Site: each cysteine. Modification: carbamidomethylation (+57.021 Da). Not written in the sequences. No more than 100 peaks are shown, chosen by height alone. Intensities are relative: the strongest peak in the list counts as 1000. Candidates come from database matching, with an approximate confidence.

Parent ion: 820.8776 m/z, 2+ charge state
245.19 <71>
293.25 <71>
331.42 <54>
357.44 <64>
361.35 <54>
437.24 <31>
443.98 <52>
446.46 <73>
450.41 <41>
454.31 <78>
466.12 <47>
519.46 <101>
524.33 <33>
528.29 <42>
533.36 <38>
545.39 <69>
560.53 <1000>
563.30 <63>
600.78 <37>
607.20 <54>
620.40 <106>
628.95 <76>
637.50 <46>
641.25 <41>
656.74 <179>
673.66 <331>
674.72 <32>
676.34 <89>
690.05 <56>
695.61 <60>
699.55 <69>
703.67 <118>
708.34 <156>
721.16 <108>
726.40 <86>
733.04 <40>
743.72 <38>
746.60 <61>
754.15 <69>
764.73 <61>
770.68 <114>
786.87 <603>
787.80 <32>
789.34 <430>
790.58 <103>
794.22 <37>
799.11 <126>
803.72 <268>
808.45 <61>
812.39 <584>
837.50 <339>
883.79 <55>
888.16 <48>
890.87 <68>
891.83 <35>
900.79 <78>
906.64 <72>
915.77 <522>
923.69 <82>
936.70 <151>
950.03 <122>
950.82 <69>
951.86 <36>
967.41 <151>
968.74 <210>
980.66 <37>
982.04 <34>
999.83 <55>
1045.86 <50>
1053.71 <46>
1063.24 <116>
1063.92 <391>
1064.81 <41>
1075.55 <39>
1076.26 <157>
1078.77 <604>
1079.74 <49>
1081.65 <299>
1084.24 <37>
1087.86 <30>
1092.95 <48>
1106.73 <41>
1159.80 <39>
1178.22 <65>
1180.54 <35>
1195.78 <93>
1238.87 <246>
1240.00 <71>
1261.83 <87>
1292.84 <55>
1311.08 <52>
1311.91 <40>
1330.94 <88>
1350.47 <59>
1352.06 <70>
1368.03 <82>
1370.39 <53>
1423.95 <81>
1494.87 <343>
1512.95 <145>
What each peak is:
- 331.42: y3
- 446.46: y4
- 560.53: y5
- 673.66: y6
- 786.87: y7
- 915.77: y8
- 1078.77: y9
- 1238.87: y10
- 1368.03: y11
- 770.68: y13²⁺
- 726.40: b6
- 968.74: b8
- 1081.65: b9
- 1195.78: b10
- 1423.95: b12
- 1494.87: b13
- 545.39: b5-H2O
- 708.34: b6-H2O
- 837.50: b7-H2O
- 1053.71: a9
- 674.72: y6 iso1
- 787.80: y7 iso1
- 1079.74: y9 iso1
- 1240.00: y10 iso1
Sequence: TGN(deam)ECYELLNDLAK (0.95)
Modified residues: deamidation on N3 | Error: +0.4 ppm | Share of listed intensity explained: 46% | Bond coverage: 12 of 13 | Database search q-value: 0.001 | Observed mass: 1639.741 Da | Order not fixed by the main ion series: G2-N3

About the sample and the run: Sampled organism(s): Arabidopsis thaliana. Cleaved with trypsin. Instrument: LTQ Orbitrap Elite (fragmentation by CID). Fragment tolerance: 0.5 m/z.